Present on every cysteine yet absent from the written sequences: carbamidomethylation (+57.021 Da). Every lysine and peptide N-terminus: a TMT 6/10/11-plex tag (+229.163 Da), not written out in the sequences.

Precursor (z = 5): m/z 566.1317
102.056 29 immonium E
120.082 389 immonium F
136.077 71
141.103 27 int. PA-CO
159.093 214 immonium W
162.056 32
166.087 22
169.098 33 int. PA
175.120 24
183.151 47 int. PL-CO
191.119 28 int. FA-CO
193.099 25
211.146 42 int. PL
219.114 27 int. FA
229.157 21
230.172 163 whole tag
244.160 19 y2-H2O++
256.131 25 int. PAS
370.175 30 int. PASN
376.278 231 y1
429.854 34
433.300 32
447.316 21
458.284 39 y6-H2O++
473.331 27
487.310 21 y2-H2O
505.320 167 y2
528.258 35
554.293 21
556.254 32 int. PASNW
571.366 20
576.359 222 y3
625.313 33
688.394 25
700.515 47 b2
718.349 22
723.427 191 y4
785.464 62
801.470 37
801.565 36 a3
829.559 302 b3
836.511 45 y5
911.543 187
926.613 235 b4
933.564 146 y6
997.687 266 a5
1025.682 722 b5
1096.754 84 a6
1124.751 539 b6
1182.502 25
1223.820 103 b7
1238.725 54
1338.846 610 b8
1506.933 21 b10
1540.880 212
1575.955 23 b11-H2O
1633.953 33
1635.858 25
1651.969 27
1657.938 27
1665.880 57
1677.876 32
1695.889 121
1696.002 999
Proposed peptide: KLEPVVVDPASNWPLFAEK (99%)
Modifications: only the fixed ones; Bonds covered: 14 of 18; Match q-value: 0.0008; Order taken from the database: K1-L2, P9-A10, S11-W13

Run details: The sample was taken from Cupriavidus necator H16. Recorded for this sample: strain: H16; material: cells. The peptides come from proteins digested with trypsin. Data were collected on Q Exactive. Processing: isotope clusters collapsed and converted to charge 1; other peaks left as measured.